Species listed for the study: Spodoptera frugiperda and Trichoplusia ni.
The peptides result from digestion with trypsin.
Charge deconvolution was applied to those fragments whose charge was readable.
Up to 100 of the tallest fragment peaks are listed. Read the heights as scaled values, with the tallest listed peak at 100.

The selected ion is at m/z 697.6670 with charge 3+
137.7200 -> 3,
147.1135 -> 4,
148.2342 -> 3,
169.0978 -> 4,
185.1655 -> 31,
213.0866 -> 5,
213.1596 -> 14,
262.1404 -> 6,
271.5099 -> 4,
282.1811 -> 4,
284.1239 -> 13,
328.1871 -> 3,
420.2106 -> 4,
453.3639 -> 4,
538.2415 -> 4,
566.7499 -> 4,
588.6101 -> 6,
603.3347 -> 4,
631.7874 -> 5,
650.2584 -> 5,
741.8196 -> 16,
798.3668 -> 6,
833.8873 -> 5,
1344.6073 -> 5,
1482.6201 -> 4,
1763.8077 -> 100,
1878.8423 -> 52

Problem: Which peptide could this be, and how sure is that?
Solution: VIDPALYVSRPDDDDSADK
Conf.: 0.99

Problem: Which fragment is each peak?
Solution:
mz,ion
1763.8077,y16
1878.8423,y17
185.1655,a2
741.8196,y13^2
213.1596,b2
284.1239,internal DPA
588.6101,y16^3
262.1404,y2
798.3668,y14^2
833.8873,y15^2
650.2584,y6
213.0866,internal DP
282.1811,internal PAL
147.1135,y1
420.2106,y4
1482.6201,y13
169.0978,internal PA
328.1871,b3